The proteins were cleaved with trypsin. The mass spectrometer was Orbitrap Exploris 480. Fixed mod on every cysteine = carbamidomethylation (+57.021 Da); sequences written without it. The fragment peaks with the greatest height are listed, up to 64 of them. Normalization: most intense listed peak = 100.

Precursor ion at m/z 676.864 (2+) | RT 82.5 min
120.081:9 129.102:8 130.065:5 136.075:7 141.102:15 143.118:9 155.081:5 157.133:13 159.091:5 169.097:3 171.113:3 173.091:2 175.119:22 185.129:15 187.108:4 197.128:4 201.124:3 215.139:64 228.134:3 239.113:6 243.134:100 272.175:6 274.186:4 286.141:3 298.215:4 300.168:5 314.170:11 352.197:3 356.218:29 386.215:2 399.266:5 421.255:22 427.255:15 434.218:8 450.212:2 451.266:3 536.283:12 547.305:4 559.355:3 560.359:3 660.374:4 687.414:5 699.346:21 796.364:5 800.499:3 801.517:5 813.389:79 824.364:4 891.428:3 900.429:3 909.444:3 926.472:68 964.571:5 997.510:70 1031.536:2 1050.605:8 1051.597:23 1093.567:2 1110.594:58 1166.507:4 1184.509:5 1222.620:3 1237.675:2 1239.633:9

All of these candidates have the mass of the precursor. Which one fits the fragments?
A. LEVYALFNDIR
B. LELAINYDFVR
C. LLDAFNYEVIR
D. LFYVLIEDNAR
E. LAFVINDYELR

B.

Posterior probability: 99%
Ions assigned: 120.08 imm F, 136.08 imm Y, 157.13 int(LA-CO), 175.12 y1, 185.13 int(LA), 215.14 a2, 228.13 int(IN), 243.13 b2, 274.19 y2, 298.22 int(LAI), 314.17 int(ELA), 356.22 b3, 421.26 y3, 427.26 b4, 536.28 y4, 699.35 y5, 796.36 y6-NH3, 813.39 y6, 909.44 y7-NH3, 926.47 y7, 997.51 y8, 1093.57 y9-NH3, 1110.59 y9, 1222.62 y10-NH3, 1239.63 y10